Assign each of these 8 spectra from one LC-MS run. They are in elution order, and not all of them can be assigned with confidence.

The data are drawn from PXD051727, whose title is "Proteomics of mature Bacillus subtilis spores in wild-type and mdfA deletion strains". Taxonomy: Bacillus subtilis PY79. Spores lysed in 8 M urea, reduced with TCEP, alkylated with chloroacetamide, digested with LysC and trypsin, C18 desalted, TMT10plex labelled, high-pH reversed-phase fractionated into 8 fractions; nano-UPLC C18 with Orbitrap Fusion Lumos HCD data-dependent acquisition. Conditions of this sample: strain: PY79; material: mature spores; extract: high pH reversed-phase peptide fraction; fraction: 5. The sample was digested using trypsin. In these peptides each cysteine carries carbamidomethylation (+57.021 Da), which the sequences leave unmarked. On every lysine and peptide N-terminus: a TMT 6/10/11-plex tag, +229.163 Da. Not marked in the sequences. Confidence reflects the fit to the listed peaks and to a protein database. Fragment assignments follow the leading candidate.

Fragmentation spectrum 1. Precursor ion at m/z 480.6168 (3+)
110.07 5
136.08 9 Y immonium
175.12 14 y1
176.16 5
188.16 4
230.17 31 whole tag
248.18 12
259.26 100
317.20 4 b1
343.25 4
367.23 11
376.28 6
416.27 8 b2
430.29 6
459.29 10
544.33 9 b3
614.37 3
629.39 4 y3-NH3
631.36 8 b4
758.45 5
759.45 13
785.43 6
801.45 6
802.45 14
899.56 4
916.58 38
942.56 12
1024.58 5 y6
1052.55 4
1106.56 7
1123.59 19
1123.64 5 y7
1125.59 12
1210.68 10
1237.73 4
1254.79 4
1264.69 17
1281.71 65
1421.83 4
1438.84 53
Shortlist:
  SVQSYNKR (probable)
Precursor error: -0.9 ppm
Intensity explained: 17%
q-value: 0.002
From protein: Coproporphyrin III ferrochelatase (cpfC, P32396)
Protein positions: 121-128
Precursor neutral mass: 1438.829 Da

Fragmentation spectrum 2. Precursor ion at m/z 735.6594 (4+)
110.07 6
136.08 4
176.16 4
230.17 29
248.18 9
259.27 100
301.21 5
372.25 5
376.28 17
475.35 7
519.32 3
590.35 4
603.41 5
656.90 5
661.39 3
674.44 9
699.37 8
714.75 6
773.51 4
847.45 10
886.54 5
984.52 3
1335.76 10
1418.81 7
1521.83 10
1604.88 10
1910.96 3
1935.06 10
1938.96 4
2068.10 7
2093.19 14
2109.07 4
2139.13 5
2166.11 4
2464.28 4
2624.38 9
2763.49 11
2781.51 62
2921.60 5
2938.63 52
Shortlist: no reliable match
Precursor neutral mass: 2938.608 Da

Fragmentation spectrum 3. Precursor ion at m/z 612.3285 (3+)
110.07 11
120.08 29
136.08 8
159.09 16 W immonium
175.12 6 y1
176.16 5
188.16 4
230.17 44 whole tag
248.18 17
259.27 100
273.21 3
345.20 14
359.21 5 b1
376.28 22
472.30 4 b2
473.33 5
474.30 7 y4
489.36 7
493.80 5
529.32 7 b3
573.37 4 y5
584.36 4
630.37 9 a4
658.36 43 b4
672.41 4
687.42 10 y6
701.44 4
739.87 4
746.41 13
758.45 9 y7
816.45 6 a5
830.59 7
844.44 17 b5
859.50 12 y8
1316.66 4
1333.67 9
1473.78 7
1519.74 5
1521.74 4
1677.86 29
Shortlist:
  ELGEWMTANVTVVR with an M+1 precursor (secure)
Intensity explained: 38%
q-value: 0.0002
From protein: Succinate dehydrogenase flavoprotein subunit (sdhA, P08065)
Protein positions: 454-467
Precursor neutral mass: 1833.964 Da (M+1 peak)

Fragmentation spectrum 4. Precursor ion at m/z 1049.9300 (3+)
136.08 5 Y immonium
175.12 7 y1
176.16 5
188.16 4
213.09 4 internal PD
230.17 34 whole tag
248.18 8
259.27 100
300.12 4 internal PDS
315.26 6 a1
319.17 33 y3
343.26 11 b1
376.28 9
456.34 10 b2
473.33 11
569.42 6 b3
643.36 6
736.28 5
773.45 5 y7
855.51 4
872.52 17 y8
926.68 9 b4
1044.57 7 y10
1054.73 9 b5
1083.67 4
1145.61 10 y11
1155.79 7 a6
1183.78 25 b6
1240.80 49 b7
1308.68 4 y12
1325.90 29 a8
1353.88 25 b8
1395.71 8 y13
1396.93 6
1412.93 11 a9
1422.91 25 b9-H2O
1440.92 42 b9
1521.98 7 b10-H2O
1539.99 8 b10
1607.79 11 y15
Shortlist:
  LLLKQEGISVPDSYTGDVILLDGSR with an M+1 precursor (secure)
Intensity explained: 72%
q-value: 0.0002
Precursor neutral mass: 3146.768 Da (M+1 peak)

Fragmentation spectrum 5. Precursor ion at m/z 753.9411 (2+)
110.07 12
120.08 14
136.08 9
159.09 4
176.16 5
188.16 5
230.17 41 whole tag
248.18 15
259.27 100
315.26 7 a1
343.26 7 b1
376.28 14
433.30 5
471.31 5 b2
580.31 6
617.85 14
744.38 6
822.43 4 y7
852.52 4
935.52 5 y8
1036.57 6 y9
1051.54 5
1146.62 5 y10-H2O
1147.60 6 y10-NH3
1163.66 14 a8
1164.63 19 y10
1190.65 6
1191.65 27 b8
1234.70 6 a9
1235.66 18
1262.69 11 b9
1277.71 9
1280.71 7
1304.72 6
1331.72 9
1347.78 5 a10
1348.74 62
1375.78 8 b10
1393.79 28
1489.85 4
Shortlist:
  IQTILEQNAIL, carrying a sodium ion in place of a proton (+21.982 Da) at an undetermined site (probable)
From protein: Uridine kinase (udk, O32033)
Protein positions: 201-211
Precursor neutral mass: 1505.868 Da

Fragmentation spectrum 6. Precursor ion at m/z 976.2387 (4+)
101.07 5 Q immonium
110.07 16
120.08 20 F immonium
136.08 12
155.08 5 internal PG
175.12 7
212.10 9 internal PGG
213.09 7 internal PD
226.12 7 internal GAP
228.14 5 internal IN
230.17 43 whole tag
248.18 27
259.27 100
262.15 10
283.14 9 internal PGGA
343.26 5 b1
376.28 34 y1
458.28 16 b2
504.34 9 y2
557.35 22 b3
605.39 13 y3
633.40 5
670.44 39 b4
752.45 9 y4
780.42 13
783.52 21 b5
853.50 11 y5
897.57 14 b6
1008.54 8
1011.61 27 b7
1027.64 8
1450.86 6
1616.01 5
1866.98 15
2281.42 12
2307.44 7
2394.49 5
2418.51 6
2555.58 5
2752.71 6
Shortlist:
  LDVLINNIPGGAPDTFDNCNIEDM[+15.9949]TATFTQK with an M+3 precursor (favoured)
  LDVLINNIP[+15.9949]GGAPDTFDNCNIEDMTATFTQK with an M+3 precursor (outside chance)
  LDVLINNIPGGAPDTFDNCN[+0.9840]IEDM[+15.9949]TATFTQK with an M+2 precursor (outside chance)
  LDVLINNIPGGAPDTFDN[+0.9840]CNIEDM[+15.9949]TATFTQK with an M+2 precursor (outside chance)
From protein: NADPH-dependent reductase BacG (bacG, P39644)
Protein positions: 83-113
Precursor neutral mass: 3900.926 Da (M+3 peak)

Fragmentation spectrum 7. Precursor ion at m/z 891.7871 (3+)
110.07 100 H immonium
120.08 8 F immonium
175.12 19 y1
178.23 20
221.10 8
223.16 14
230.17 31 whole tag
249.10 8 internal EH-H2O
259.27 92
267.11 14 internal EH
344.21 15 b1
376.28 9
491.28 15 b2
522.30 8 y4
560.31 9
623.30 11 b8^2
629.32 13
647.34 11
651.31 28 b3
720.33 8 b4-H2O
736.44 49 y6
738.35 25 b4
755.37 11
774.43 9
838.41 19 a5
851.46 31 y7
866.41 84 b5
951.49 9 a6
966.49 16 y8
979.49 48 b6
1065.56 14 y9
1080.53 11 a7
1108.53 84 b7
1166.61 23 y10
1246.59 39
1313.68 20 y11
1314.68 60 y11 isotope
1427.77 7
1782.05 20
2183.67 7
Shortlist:
  NFCSQLEHIFTVDDLTYLAR with an M+2 precursor (secure)
Intensity explained: 74%
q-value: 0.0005
From protein: DegV domain-containing protein YitS (yitS, P70945)
Protein positions: 152-171
Precursor neutral mass: 2672.339 Da (M+2 peak)

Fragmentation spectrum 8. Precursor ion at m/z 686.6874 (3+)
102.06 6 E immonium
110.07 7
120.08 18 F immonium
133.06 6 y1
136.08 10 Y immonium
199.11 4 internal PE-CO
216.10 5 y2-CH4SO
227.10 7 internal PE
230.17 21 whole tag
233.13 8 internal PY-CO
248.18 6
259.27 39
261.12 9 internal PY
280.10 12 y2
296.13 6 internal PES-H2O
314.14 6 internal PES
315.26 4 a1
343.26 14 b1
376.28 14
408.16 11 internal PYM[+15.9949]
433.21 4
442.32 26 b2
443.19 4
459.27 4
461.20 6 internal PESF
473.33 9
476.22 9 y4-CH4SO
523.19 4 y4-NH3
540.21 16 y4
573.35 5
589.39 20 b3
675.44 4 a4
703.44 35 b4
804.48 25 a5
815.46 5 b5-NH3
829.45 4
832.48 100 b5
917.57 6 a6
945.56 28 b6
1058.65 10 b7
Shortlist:
  LVFNEILPESFPYM[+15.9949]N (secure)
Precursor error: +1.0 ppm
Intensity explained: 82%
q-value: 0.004
From protein: DNA-directed RNA polymerase subunit beta' (rpoC, P37871)
Protein positions: 565-579
Precursor neutral mass: 2057.040 Da